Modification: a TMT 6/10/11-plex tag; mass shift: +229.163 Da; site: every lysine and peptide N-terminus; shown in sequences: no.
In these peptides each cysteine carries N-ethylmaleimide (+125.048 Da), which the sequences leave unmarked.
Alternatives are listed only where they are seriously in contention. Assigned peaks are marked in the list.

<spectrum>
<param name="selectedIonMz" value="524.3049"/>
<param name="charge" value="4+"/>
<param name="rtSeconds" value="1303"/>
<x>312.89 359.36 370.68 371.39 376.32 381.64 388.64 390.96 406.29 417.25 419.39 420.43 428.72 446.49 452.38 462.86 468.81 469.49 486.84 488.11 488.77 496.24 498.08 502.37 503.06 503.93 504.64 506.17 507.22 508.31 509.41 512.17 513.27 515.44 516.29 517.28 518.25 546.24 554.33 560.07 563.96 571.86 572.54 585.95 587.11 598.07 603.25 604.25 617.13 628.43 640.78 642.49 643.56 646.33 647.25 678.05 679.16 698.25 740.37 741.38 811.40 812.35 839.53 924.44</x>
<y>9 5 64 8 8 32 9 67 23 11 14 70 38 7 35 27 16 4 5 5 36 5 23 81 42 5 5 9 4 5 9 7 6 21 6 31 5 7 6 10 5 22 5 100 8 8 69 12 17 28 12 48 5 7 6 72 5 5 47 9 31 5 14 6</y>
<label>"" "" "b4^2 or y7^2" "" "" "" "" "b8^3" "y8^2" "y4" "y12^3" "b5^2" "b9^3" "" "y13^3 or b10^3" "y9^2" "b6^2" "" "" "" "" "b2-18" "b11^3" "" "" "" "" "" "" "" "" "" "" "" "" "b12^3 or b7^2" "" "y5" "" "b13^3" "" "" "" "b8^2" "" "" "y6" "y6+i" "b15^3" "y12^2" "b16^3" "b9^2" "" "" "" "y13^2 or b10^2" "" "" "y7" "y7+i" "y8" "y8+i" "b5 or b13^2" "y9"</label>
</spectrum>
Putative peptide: RQLIVPPHLAHGENGAR
Match confidence: firm, 99%
Not ruled out: n/a
Modified residues: only the fixed ones
Calculated monoisotopic mass: 2093.1809 Da
Precursor mass error: +4.6 ppm
Intensity explained: 69%
Cleavages seen: 10 of 16
Protein match: Peptidyl-prolyl cis-trans isomerase FKBP10 (Fkbp10, Q61576)
Observed mass: 2093.190 Da

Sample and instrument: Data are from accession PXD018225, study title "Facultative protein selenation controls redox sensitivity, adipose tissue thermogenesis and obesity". Sample organism: Mus musculus. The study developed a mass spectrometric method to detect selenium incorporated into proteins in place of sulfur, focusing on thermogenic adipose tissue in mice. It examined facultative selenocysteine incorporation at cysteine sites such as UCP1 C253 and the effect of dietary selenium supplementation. Digestion enzyme: trypsin. MS2 spectra: CID, acquired on LTQ Orbitrap Velos. Expect fragment mass errors of up to 0.5 m/z.